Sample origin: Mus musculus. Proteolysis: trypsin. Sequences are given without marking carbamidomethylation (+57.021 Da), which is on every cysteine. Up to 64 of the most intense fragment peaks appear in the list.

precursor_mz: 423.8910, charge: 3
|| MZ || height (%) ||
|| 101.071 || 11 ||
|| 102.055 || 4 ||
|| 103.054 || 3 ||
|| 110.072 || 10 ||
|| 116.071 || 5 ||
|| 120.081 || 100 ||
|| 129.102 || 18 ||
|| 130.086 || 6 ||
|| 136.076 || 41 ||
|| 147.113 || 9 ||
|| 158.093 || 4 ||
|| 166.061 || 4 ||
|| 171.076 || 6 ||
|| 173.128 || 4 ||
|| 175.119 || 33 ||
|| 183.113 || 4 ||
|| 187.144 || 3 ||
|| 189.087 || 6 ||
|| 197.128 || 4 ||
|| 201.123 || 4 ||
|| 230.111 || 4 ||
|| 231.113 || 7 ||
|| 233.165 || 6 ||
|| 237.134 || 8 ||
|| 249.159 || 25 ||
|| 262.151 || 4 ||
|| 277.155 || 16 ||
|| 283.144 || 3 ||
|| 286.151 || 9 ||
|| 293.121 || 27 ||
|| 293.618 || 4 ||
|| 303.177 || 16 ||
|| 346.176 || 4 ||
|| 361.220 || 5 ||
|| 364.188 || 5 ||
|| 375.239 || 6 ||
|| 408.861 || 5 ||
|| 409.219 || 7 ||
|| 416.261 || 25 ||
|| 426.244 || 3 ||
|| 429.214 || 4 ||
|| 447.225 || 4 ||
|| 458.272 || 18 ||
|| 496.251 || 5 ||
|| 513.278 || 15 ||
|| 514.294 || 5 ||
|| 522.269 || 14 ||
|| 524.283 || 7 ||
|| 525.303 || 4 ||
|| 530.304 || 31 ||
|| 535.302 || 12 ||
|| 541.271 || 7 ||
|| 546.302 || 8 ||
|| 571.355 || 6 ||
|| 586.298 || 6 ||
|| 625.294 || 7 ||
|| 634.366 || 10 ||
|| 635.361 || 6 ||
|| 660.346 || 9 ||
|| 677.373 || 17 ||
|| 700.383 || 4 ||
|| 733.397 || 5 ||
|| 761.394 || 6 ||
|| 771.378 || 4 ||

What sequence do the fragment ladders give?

Precursor at m/z 423.8910 and 3+, hence neutral mass 1268.651 Da.

Reading the y ions from the C-terminus, with water plus a proton (19.018) as the start:
y1 175.119: +156.101 = R
y2 303.177: +128.058 = Q
y3 416.261: +113.084 = L/I
y4 530.304: +114.043 = N
y5 677.373: +147.069 = F
The last y ion falls 592.29 short of MH+, which corresponds to an unread stretch

b series, reading in from the N-terminus, initial value a proton (1.007):
b2 277.155: +276.148 = possibly L/I + Y
b3 364.188: +87.033 = S

Across the two ladders, b 364.188 to the complement of y 677.373: 229.10 = possibly Q + T

Result: {276.148}S{229.10}FNLQR, incomplete where a mass is shown. L stands for leucine or isoleucine, which have the same mass.

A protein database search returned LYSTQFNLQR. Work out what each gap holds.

276.148 Da is LY, whose residues add up to 276.147.
229.10 Da is TQ, whose residues add up to 229.106.
Total: 1268.651 Da calculated, 1268.651 Da from the precursor.

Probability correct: 0.99
Explained peaks: 175.119 (y1+) | 303.177 (y2+) | 416.261 (y3+) | 530.304 (y4+) | 677.373 (y5+) | 277.155 (b2+) | 364.188 (b3+) | 158.093 (y1-NH3+) | 286.151 (y2-NH3+) | 513.278 (y4-NH3+) | 660.346 (y5-NH3+) | 346.176 (b3-H2O+) | 447.225 (b4-H2O+) | 249.159 (a2+) | 171.076 (int ST-H2O) | 189.087 (int ST) | 230.111 (int TQ) | 101.071 (imm(Q)) | 120.081 (imm(F)) | 136.076 (imm(Y))